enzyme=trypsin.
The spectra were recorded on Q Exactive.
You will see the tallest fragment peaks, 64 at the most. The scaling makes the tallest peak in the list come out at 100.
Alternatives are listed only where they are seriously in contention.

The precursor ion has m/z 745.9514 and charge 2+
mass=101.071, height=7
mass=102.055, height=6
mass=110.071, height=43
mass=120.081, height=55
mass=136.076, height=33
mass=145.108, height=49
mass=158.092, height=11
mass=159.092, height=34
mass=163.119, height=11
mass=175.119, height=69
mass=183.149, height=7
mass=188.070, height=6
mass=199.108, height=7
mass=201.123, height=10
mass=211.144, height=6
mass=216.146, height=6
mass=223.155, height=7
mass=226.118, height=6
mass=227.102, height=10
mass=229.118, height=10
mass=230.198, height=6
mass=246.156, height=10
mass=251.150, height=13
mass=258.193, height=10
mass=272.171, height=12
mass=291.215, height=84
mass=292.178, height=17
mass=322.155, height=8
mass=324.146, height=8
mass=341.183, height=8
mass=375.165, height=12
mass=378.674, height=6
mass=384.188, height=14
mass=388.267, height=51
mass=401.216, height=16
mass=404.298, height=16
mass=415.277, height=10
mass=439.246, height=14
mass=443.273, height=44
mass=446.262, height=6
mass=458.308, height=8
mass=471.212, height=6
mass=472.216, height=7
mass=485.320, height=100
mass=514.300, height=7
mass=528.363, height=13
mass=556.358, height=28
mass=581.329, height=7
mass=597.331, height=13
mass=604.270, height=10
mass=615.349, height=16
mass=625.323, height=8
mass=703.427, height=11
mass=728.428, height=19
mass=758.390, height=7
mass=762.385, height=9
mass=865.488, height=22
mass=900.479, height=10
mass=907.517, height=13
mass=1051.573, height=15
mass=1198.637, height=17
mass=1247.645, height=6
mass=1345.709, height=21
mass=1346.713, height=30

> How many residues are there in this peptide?
11 residues long.

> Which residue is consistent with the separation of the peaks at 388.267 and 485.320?
The two peaks differ by 97.053; this matches proline (P), residue mass 97.053.

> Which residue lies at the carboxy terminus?
Lysine [K].

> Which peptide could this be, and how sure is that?
- [iTRAQ4plex]-IGQLFFGVPPK[iTRAQ4plex], very high, 99%

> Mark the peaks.
imm Q: 101.071
imm F: 120.081
whole tag: 145.108
a1: 230.198
b1: 258.193
y1: 291.215
y2: 388.267
internal FGVP: 401.216
a3: 415.277
b3: 443.273
y3: 485.320
a4: 528.363
b4: 556.358
b5: 703.427
b7: 907.517

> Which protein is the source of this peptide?
Golgi to ER traffic protein 4 homolog (Get4, Q9D1H7), residues 279 to 289.

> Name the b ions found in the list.
b1, b3, b4, b5 and b7.

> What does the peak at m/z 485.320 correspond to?
Ion: y3. m/z: 485.320. Corresponds to the last 3 residues (PPK), charge 1+.

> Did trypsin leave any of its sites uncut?
No missed cleavages.